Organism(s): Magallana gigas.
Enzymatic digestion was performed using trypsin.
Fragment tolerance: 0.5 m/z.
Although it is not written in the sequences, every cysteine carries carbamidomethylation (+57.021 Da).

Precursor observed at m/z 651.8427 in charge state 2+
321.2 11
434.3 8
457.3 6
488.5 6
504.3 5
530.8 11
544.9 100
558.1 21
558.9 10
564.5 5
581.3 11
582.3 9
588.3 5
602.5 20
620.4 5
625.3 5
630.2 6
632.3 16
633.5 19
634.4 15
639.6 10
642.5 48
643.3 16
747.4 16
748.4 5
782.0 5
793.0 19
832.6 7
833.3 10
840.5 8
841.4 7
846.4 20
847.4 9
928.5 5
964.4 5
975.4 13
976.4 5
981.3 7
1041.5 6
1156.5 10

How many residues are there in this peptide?
Its length is 11 residues.

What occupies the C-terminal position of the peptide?
K, lysine.

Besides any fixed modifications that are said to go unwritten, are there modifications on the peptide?
None to report.

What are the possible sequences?
VDIEVDKEIDK (0.99)

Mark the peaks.
y9^2 at 544.9, prec-H2O^2 at 642.5, y10^2 at 602.5, y7 at 846.4, y5 at 632.3, y6 at 747.4, y8 at 975.4, b10 at 1156.5, y7 isotope at 847.4, b4 at 457.3, y8^2 at 488.5, b9 at 1041.5, b8 at 928.5, y6 isotope at 748.4, y4 at 504.3, y8 isotope at 976.4

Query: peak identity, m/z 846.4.
That peak, m/z 846.4, is y7: the last 7 residues (VDKEIDK), charge 1+.

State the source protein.
pyruvate dehydrogenase (acetyl-transferring) (CGI_10004181, K1QI11), residues 395 to 405 (not unique: other genes encoding it, 6).